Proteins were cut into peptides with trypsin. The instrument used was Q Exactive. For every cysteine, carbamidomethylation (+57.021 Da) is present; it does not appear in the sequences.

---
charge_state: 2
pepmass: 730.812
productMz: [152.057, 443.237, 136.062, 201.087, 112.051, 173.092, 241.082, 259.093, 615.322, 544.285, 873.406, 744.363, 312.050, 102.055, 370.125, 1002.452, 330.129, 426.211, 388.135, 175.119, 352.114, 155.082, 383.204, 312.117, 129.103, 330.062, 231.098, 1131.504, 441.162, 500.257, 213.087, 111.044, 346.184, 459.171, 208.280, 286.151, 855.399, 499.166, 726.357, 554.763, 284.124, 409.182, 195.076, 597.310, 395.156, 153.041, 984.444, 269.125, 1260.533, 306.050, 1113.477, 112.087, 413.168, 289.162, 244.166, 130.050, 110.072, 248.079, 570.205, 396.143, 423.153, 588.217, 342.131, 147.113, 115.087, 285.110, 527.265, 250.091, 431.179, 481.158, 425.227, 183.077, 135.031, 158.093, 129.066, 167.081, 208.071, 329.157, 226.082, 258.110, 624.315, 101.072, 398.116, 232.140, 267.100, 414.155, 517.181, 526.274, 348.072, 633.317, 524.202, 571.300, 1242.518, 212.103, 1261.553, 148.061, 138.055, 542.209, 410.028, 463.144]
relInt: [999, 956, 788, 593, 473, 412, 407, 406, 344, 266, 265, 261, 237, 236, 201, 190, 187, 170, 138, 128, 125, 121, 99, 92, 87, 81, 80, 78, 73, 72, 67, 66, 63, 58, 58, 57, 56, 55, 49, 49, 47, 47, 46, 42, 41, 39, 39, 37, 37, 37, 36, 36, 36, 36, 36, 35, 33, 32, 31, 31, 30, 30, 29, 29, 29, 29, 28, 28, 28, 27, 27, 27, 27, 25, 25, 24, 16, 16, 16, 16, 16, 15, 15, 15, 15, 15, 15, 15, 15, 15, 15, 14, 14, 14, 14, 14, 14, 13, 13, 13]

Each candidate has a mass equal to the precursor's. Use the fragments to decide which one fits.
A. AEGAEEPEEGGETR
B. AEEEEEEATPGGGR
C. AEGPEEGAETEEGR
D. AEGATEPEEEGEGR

AEEEEEEATPGGGR, candidate B. The b and y ion matches total 4 for A, 16 for B, 5 for C and 5 for D.

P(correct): 0.99
Assignments:
imm. E	102.055
imm. R-17	112.087
PG internal	155.082
y1-17	158.093
a2	173.092
y1	175.119
b2-18	183.077
b2	201.087
PGG internal	212.103
EE-28 internal	231.098
y2	232.140
EE-18 internal	241.082
EE internal	259.093
PGGG internal	269.125
y3	289.162
b3-18	312.117
y4-17	329.157
b3	330.129
y4	346.184
EEE-18 internal	370.125
EEE internal	388.135
y5-17	426.211
a4	431.179
b4-18	441.162
y5	443.237
b4	459.171
EEEE internal	517.181
y6-18	526.274
y6	544.285
b5-18	570.205
b5	588.217
y7-18	597.310
y7	615.322
y8-18	726.357
y8	744.363
y9-18	855.399
y9	873.406
y10-18	984.444
y10	1002.452
y11-18	1113.477
y11	1131.504
y12-18	1242.518
y12	1260.533